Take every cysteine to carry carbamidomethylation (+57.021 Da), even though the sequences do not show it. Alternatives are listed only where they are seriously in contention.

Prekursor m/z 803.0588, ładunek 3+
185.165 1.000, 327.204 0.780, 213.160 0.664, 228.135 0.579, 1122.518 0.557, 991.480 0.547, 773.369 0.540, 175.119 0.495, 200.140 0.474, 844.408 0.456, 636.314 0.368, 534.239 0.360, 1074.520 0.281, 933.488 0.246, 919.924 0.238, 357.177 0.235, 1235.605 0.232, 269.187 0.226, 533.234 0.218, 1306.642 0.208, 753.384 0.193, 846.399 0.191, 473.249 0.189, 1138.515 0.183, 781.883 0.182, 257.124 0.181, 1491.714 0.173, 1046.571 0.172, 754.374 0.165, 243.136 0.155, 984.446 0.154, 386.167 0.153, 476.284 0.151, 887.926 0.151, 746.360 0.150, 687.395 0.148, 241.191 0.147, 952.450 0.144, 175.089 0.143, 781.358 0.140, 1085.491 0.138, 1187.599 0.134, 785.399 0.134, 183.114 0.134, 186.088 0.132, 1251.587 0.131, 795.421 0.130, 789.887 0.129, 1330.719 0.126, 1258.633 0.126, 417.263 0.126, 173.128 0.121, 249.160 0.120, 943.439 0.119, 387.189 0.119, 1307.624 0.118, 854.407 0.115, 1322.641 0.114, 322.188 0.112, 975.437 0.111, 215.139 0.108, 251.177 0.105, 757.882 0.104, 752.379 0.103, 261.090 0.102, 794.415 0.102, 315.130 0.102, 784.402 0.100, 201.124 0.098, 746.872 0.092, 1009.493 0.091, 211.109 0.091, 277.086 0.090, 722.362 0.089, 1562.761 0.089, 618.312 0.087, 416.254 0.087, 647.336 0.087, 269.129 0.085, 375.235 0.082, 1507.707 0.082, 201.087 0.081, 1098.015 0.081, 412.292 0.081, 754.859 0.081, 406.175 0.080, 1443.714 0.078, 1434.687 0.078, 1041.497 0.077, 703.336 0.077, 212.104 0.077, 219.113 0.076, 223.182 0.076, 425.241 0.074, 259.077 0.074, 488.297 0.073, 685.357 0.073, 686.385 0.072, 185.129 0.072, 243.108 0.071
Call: VLNLEM[+15.9949]EAGQAIMFAHCTSLR (99%)
Modified residues: oxidation on M6; Chemical formula: C102H167N29O32S3; Mass error: +2.1 ppm; Source protein: Heparanase (A0A8R1WL61); Location: 326-346; Taxon: Bombyx mori; Measured neutral mass: 2406.155 Da
Explained peaks:
- 185.17: a2+
- 327.20: b3+
- 213.16: b2+
- 228.14: internal-LN
- 1122.52: y9+
- 991.48: y8+
- 773.37: y6+
- 175.12: y1+
- 200.14: internal-LN-CO
- 844.41: y7+
- 636.31: y5+
- 919.92: y16++
- 357.18: internal-NLE
- 1235.61: y10+
- 1306.64: y11+
- 846.40: y15++
- 781.88: y14++
- 257.12: internal-AGQ
- 1491.71: y13+
- 243.14: internal-LE
- 984.45: y17++
- 386.17: internal-EAGQ
- 476.28: y4+
- 887.93: y16-CH4SO++
- 746.36: y13++
- 952.45: y17-CH4SO++
- 183.11: internal-SL-H2O
- 186.09: internal-GQ
- 173.13: internal-SL-CO
- 387.19: y6++
- 975.44: y17-H2O++
- 215.14: internal-LE-CO
- 201.12: internal-SL
- 277.09: internal-EM[+15.9949]
- 1562.76: y14+
- 618.31: y10++
- 375.24: y3+
- 201.09: internal-EA
- 1098.02: y19++
- 1434.69: y12+
- 219.11: internal-FA
- 259.08: internal-EM[+15.9949]-H2O
- 185.13: internal-AI

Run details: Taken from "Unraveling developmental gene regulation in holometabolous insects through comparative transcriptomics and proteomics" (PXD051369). Source species: Bombyx mori. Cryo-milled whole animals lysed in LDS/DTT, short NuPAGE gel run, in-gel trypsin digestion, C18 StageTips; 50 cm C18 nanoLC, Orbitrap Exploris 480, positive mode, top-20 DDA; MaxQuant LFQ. The sample: material: whole animal; time: egg, freshly laid (white); stage: egg. Proteins were subjected to digestion with trypsin. Instrument = Orbitrap Exploris 480; fragmentation = HCD.